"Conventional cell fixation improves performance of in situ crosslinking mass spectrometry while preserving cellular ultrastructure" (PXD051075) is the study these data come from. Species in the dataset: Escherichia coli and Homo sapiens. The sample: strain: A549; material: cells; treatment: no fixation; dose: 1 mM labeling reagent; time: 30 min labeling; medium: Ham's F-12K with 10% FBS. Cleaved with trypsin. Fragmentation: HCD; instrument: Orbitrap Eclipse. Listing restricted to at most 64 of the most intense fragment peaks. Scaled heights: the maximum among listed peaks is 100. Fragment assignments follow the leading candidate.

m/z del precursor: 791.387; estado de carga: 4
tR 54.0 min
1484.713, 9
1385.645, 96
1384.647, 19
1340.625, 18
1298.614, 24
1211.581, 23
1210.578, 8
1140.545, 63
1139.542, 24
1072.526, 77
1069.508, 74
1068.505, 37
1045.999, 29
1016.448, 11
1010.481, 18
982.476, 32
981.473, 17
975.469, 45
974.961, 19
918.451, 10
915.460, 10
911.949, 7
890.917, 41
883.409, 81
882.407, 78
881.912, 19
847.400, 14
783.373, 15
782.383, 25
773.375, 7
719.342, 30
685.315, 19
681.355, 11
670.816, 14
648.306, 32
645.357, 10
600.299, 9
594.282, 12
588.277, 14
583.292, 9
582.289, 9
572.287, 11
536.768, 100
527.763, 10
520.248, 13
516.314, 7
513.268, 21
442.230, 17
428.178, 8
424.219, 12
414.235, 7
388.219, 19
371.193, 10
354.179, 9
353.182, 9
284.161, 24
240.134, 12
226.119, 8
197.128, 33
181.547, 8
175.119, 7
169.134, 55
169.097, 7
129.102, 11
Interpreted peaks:
y1-H2O 129.10
internal AP 169.10
internal PV-CO 169.13
internal PV 197.13
internal QP 226.12
internal PAA 240.13
internal QPQ 354.18
y4-NH3 371.19
y4 388.22
internal PGGTD 428.18
internal EKPS 442.23
y5 516.31
y11-H2O²⁺ 527.76
y11²⁺ 536.77
y12²⁺ 572.29
b16³⁺ 594.28
y6 645.36
b12²⁺ 670.82
b13²⁺ 719.34
b14²⁺ 783.37
b15²⁺ 847.40
b16-H2O²⁺ 881.91
b16-NH3²⁺ 882.41
b16²⁺ 890.92
y19²⁺ 911.95
y9 918.45
b18²⁺ 974.96
y10 975.47
b19²⁺ 1010.48
b9 1016.45
b20²⁺ 1046.00
y11 1072.53
b12 1340.63
Best candidate: [Acetyl]-MEEGGRDKAPVQPQQSPAAAPGGTDEKPSGK (prob. 90%)
PTMs: acetylation on the N-terminus | Molecular formula: C131H212N40O49S | Calculated monoisotopic mass: 3161.5048 Da | Bonds covered: 14 of 30 | Protein: 26S proteasome non-ATPase regulatory subunit 2 (PSMD2, Q13200) | Species: Homo sapiens | Precursor neutral mass: 3161.519 Da | Order not shown by the fragments: M1-A9, P10-Q12, P17-A18, G23-D25, P28-K31